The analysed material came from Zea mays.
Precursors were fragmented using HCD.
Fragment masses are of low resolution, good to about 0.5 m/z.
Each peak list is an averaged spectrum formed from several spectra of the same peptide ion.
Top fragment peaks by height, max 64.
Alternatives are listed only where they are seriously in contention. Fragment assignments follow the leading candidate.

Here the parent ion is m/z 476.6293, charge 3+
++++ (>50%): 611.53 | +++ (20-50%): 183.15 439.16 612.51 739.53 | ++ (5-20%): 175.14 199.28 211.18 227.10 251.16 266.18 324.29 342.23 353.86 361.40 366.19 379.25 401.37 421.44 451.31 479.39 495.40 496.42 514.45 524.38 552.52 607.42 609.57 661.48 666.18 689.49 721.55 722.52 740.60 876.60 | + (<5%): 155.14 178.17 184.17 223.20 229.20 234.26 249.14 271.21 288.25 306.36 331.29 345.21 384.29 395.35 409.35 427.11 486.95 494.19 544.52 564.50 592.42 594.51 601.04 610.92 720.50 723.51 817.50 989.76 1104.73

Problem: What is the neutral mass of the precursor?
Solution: 1426.866 Da, which is the difference m/z − 1.00728 multiplied by 3.

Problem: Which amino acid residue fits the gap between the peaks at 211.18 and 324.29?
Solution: Observed difference: 113.11. Matching residue: leucine or isoleucine (L/I). Residue mass: 113.08.

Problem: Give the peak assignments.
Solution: y1 175.14, y2 288.25, y3 401.37, y4 514.45, y5 611.53, y6 739.53, y7 876.60, y8 989.76, y8²⁺ 495.40, y9 1104.73, y10²⁺ 609.57, y11²⁺ 666.18, b2 211.18, b3 324.29, b5 552.52, b6 689.49, b6²⁺ 345.21, b7 817.50, b7²⁺ 409.35, y2-NH3 271.21, y3-NH3 384.29, y4-H2O 496.42, y6-NH3 722.52, a2 183.15, a5 524.38, y7²⁺ or b4 439.16, y5 isotope 612.51, y6-NH3 isotope 723.51, y6 isotope 740.60

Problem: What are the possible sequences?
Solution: PLLDLHQPILIR (confidence 99%)

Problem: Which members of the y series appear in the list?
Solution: y1, y2, y3, y4, y5, y6, y7, y8, y9, y10 and y11.

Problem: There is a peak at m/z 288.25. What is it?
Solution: The ion at m/z 288.25 is y2, corresponding to the last 2 residues (IR), charge 1+.

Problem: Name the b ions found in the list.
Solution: b2, b3, b5, b6 and b7.